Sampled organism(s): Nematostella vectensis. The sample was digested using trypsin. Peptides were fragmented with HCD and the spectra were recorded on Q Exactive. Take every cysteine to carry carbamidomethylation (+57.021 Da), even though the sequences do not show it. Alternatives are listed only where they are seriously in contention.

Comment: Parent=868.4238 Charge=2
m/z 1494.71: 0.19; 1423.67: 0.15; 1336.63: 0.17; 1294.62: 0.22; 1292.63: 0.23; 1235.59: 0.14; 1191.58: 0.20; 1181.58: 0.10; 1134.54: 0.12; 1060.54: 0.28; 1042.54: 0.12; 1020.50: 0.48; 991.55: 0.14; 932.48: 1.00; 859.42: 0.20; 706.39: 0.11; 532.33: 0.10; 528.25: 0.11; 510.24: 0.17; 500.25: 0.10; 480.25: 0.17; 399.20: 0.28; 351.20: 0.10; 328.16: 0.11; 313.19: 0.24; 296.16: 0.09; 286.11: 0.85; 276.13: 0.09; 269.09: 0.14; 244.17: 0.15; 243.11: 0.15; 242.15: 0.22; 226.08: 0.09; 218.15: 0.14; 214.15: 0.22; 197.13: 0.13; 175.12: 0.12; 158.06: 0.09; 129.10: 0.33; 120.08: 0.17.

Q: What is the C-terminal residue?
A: Arginine [R].

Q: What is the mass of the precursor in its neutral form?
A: The calculation (m/z − 1.00728) × 2 returns 1734.833 Da.

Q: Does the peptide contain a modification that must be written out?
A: No, there is none to report.

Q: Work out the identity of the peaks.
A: 175.12 -> y1, 532.33 -> y4, 706.39 -> y6, 932.48 -> y8, 1060.54 -> y9, 1191.58 -> y10, 1292.63 -> y11, 1423.67 -> y12, 1494.71 -> y13, 242.15 -> b2, 313.19 -> b3, 1042.54 -> y9-H2O, 296.16 -> b3-NH3, 528.25 -> b5-NH3, 214.15 -> a2, 859.42 -> p-H2O²⁺, 120.08 -> Imm-F

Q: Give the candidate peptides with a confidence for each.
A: QLAMTMQPESSPFIR
Chance of being right: 0.90

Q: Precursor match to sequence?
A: m/z (calc) = 868.4289; error = -5.9 ppm.

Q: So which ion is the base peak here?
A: The ion observed at m/z 932.48 is y8. It represents the last 8 residues (PESSPFIR), charge 1+.

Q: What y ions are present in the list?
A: y1, y4, y6, y8, y9, y10, y11, y12 and y13.

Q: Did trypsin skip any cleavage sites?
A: It has none.